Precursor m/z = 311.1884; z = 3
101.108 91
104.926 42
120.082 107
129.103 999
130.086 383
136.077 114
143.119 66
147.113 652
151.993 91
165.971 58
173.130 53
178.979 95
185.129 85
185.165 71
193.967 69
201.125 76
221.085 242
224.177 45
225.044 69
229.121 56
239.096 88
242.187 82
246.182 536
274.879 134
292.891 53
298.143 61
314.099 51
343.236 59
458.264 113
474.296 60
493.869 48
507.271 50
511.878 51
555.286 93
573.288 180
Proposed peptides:
  KITDDLVK | confident, 99%
Modified residues: none | Formula: C41H74N10O14 | Theoretical neutral mass: 930.5386 Da | Mass error: +5.1 ppm | Bonds covered: 6 of 7 | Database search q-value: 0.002 | From protein: L-lactate dehydrogenase (cytochrome) (CYB2, P00175) | Protein's organism: Saccharomyces cerevisiae | Precursor neutral mass: 930.543 Da
Peaks accounted for: y1 (147.113); y2 (246.182); y4 (474.296); b2 (242.187); b3 (343.236); b4 (458.264); b5 (573.288); y1-H2O (129.103); y1-NH3 (130.086); b2-H2O (224.177); b5-H2O (555.286); a1 (101.108); int DL-CO (201.125); int DL (229.121)

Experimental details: Derived from Saccharomyces cerevisiae. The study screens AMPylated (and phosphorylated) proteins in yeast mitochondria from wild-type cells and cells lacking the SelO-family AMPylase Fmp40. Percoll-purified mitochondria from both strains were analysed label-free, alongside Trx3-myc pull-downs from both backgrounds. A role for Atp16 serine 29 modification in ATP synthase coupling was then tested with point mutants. Cleaved with trypsin. Fragmentation mode: HCD.